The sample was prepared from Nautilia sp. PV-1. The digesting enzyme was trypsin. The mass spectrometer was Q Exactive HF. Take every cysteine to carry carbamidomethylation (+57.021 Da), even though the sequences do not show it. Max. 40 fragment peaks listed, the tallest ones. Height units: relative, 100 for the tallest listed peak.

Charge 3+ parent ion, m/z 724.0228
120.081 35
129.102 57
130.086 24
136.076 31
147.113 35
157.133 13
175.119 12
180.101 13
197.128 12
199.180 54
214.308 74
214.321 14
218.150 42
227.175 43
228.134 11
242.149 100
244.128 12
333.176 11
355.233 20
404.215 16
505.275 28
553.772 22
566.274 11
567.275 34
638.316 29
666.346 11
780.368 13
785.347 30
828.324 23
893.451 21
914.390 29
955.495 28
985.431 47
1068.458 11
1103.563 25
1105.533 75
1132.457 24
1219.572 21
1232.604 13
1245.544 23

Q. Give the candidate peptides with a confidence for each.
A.
* GALLQAQSGVLM[+15.9949]AEM[+15.9949]AYADAK: confident

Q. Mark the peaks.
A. 129.102 (y1-18), 130.086 (y1-17), 136.076 (imm Y), 147.113 (y1), 199.180 (LL-28 internal), 218.150 (y2), 227.175 (LL internal), 242.149 (b3), 244.128 (SGV internal), 333.176 (y3), 355.233 (b4), 404.215 (y4), 567.275 (y5), 638.316 (y6), 785.347 (y7), 914.390 (y8), 985.431 (y9), 1068.458 (y10-64), 1132.457 (y10), 1245.544 (y11)

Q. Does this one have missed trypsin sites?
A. None.

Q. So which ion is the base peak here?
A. m/z 242.149 is labelled b3, which refers to the first 3 residues (GAL), charge 1+.

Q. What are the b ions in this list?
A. b3 and b4.

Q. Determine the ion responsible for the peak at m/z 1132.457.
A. That peak, m/z 1132.457, is y10: the last 10 residues (MAEMAYADAK), charge 1+.